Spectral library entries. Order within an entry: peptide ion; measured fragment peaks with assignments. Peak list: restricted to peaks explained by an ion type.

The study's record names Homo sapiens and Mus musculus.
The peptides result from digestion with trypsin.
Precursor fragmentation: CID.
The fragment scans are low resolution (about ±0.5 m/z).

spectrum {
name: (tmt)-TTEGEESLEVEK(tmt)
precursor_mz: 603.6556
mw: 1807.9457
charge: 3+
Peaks
376.2 <59> [y1]
377.3 <11> [y1+i]
438.9 <3> [b6^2]
473.2 <10> [b7-18^2]
482.2 <10> [b7^2]
487.3 <4> [y2-18]
505.2 <64> [y2]
506.2 <15> [y2+i]
529.8 <59> [b8-18^2]
538.9 <21> [b8^2]
597.7 <14> [precursor-18^3]
652.6 <95> [b10^2]
717.3 <100> [b11^2]
733.4 <12> [y4]
747.2 <3> [b5]
876.4 <8> [b6]
945.3 <10> [b7-18]
1076.3 <5> [b8]
1077.4 <3> [b8+i]
}
P(correct): 99%

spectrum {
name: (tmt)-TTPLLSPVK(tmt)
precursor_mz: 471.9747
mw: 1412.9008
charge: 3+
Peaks
286.8 <67> [y3^2]
330.3 <36> [y4^2]
376.2 <16> [y1]
377.1 <3> [y1+i]
378.4 <18> [b5^2]
421.6 <28> [b6^2]
466.1 <100> [precursor-18^3]
519.7 <6> [b8^2]
529.2 <3> [b3]
572.2 <30> [y3]
573.4 <13> [y3+i]
642.3 <7> [b4]
643.3 <4> [b4+i]
659.2 <6> [y4]
755.3 <11> [b5]
842.4 <17> [b6]
}
P(correct): 99%